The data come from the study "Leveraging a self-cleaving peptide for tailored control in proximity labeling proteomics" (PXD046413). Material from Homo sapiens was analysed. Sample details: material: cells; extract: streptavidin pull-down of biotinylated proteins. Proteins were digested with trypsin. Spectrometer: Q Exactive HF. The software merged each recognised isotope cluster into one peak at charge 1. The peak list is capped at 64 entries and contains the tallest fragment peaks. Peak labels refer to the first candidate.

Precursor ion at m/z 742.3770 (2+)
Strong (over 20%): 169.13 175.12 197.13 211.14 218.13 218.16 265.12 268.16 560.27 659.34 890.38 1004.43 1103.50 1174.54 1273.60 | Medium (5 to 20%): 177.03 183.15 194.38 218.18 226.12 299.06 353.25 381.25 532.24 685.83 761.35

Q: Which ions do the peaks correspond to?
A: 175.12 y1, 532.24 y5, 761.35 y7, 890.38 y8, 1004.43 y9, 1103.50 y10, 1174.54 y11, 1273.60 y12, 685.83 y13++, 211.14 b2, 381.25 b4, 183.15 a2, 353.25 a4, 169.13 internal PV-CO, 197.13 internal PV, 268.16 internal PVA

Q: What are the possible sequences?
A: LPVAVNEQTGNGER
Estimated probability: 99%
Alternatives: n/a

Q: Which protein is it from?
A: Protein PAT1 homolog 1 (PATL1, Q86TB9), residues 60 to 73.

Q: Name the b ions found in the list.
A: b2 and b4.

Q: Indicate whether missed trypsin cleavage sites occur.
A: The peptide contains none.